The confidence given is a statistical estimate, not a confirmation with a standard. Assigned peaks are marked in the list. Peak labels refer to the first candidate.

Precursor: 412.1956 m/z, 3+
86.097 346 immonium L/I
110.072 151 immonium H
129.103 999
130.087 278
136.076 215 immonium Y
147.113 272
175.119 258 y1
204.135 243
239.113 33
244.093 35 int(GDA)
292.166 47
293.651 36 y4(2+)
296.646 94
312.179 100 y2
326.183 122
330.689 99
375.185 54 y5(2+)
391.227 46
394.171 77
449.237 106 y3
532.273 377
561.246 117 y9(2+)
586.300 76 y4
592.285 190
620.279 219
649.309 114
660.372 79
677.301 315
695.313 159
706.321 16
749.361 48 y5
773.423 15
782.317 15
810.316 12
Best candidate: LGDAEYHHHR - 99%
PTMs: none
Theoretical neutral mass: 1233.5639 Da
Mass error: +0.9 ppm
Share of listed intensity explained: 29%
Cleavages seen: 6 of 9
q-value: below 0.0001
From protein: Protein Jade-3 (Jade3, Q6IE82)
Location: 372-381
Protein's organism: Mus musculus
Precursor neutral mass: 1233.565 Da
Order not fixed by the main ion series: G2-E5

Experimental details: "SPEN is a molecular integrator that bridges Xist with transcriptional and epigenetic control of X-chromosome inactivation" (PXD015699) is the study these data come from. Sample: Mus musculus. Conditions of this sample: material: nuclear extract; extract: GFP-trap immunoprecipitate. Protein digestion was performed with trypsin. Data were collected with HCD fragmentation on Q Exactive HF-X.